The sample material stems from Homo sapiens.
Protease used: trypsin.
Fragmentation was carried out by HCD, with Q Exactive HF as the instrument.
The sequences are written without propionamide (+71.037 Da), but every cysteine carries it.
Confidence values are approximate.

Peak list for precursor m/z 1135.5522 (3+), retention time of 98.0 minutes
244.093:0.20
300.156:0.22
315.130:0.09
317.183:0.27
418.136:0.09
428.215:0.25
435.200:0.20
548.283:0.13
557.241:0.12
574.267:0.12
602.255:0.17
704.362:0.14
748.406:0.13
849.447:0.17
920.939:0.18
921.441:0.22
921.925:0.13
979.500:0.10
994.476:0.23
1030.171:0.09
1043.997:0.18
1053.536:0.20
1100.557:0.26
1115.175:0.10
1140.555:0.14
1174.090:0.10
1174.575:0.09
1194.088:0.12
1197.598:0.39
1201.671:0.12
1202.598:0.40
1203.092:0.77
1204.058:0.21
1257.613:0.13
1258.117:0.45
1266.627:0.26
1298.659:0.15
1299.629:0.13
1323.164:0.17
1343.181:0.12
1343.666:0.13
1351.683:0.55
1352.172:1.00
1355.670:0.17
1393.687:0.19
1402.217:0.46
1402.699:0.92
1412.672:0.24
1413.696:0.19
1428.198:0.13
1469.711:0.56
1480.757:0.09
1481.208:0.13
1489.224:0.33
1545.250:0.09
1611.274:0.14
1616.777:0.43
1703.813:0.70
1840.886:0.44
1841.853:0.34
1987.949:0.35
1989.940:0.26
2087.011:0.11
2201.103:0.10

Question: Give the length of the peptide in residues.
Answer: Its length is 32 residues.

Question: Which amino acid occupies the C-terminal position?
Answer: Arginine [R].

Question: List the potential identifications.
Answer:
#1 LADQCTGLQGFLVFHSFGGGTGSGFTSLLMER, probability 99%

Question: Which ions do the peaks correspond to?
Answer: 244.09: internal DQ, 300.16: b(3)+, 315.13: internal ADQ, 428.22: b(4)+, 435.20: y(3)+, 548.28: y(4)+, 574.27: a(5)+, 602.26: b(5)+, 748.41: y(6)+, 849.45: y(7)+, 920.94: y(18)++, 921.44: y(18)++ isotope, 979.50: y(8)-NH3+, 994.48: y(19)++, 1044.00: y(20)++, 1053.54: y(9)+, 1100.56: y(21)++, 1140.56: y(10)+, 1174.09: y(22)++, 1194.09: y(23)-NH3++, 1197.60: y(11)+, 1202.60: y(23)++, 1203.09: y(23)++ isotope, 1257.61: y(24)-H2O++, 1258.12: y(24)-NH3++, 1266.63: y(24)++, 1298.66: y(12)+, 1323.16: y(25)++, 1343.18: y(26)-NH3++, 1351.68: y(26)++, 1355.67: y(13)+, 1393.69: y(27)-NH3++, 1402.22: y(27)++, 1412.67: y(14)+, 1469.71: y(15)+, 1489.22: y(28)++, 1616.78: y(16)+, 1703.81: y(17)+, 1840.89: y(18)+, 1987.95: y(19)+, 2087.01: y(20)+

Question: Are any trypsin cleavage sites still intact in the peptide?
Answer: Missed sites: 0.

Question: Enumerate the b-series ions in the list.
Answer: b3, b4 and b5.